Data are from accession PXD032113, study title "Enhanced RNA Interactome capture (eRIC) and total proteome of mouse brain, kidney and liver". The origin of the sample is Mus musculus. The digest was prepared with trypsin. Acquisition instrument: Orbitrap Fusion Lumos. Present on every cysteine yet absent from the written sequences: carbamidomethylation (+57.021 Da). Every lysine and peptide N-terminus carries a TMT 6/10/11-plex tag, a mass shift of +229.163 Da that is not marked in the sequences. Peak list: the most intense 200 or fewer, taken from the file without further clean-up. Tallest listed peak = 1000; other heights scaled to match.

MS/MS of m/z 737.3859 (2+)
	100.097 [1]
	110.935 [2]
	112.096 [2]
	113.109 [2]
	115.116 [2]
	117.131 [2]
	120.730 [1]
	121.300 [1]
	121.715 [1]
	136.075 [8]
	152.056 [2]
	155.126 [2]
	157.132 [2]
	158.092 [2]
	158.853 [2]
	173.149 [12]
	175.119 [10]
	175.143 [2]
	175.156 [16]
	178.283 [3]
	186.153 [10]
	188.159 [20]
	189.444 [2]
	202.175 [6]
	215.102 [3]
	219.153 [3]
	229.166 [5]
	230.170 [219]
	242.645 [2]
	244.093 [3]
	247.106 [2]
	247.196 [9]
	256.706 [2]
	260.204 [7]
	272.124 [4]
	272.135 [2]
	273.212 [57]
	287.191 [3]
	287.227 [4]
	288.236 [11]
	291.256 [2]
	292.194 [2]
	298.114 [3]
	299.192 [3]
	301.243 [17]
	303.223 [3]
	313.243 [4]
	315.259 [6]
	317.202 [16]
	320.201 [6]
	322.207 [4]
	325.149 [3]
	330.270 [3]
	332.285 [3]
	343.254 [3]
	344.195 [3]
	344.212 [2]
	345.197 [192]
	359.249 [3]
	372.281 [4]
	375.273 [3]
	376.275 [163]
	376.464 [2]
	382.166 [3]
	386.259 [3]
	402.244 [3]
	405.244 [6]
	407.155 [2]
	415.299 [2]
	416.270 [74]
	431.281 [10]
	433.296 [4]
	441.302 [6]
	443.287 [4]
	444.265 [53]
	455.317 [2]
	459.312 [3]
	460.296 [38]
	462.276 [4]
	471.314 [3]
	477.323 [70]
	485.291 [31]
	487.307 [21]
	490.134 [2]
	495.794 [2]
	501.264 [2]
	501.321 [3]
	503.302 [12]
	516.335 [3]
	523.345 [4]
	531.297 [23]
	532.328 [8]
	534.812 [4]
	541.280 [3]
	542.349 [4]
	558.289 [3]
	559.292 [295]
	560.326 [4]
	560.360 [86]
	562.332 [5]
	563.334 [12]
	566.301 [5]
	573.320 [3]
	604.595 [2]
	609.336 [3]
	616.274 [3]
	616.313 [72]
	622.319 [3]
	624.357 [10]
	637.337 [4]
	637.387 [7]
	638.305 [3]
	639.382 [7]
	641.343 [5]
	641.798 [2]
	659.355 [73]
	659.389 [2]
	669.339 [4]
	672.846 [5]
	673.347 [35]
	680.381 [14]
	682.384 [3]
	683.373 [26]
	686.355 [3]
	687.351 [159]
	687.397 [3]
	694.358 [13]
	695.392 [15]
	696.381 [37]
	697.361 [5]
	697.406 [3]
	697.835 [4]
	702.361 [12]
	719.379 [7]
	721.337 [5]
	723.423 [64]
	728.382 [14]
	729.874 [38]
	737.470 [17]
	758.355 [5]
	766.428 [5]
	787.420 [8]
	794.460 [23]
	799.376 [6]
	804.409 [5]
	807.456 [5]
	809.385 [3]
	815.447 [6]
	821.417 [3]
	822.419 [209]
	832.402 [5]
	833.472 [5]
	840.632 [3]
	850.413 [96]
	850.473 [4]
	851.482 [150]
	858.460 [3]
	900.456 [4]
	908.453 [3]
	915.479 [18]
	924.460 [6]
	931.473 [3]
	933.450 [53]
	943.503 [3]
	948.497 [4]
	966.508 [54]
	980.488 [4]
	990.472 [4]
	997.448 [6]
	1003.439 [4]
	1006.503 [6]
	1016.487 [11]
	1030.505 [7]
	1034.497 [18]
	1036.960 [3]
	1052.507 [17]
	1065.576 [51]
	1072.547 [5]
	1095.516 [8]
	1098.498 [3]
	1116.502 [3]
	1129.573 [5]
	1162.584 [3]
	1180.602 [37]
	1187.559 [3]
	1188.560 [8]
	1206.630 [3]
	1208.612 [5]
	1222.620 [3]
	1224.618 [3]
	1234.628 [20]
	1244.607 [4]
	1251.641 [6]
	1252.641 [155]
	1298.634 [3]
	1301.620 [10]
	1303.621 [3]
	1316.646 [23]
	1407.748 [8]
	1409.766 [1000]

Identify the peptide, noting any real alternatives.
DVDGAYM[Oxidation]TK (0.99)

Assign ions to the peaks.
136.075 → immonium Y
230.170 → whole tag
244.093 → internal DGA
272.124 → internal VDG
317.202 → a1
345.197 → b1
359.249 → y1-NH3
376.275 → y1
407.155 → internal DGAY
416.270 → a2
444.265 → b2
459.312 → y2-H2O
460.296 → y2-NH3
477.323 → y2
531.297 → a3
541.280 → b3-H2O
559.292 → b3
560.360 → y3-CH4SO
616.313 → b4
624.357 → y3
659.355 → a5
669.339 → b5-H2O
687.351 → b5
723.423 → y4-CH4SO
728.382 → precursor-H2O++
787.420 → y4
794.460 → y5-CH4SO
822.419 → a6
832.402 → b6-H2O
850.413 → b6
851.482 → y6-CH4SO
858.460 → y5
915.479 → y6
933.450 → b7-CH4SO
966.508 → y7-CH4SO
997.448 → b7
1030.505 → y7
1034.497 → b8-CH4SO
1065.576 → y8-CH4SO
1098.498 → b8
1129.573 → y8

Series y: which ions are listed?
y1, y2, y3, y4, y5, y6, y7 and y8.

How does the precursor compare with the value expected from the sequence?
Error in ppm: -1.0 (calculated m/z 737.3866).

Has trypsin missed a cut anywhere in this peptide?
Zero.

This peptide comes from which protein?
Keratin, type II cytoskeletal 1 (KRT1, P04264, Homo sapiens), residues 290 to 298.